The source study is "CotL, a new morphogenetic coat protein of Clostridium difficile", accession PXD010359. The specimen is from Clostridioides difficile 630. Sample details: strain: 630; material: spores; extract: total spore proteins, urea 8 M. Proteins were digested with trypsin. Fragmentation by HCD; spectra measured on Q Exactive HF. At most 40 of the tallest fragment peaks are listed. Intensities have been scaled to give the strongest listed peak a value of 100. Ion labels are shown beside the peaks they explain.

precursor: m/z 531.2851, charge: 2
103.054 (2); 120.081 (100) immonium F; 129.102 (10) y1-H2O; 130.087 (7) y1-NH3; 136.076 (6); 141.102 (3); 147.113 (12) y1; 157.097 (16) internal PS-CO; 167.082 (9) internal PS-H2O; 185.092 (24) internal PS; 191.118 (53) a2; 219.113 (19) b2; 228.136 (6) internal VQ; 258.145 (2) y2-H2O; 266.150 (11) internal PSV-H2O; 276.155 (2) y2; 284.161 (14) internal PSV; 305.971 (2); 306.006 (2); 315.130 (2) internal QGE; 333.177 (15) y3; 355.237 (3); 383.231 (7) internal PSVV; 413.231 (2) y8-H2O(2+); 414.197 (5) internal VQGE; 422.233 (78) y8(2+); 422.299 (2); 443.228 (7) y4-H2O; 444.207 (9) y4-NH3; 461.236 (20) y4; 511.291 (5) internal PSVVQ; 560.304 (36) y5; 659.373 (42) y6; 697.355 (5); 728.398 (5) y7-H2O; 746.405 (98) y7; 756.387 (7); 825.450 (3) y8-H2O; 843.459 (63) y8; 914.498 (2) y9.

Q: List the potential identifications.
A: FAPSVVQGEK
Est. probability: 99%
Lower-ranked matches: none found

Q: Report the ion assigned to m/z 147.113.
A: m/z 147.113 = y1; the last residue (K), charge 1+.

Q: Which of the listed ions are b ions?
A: b2.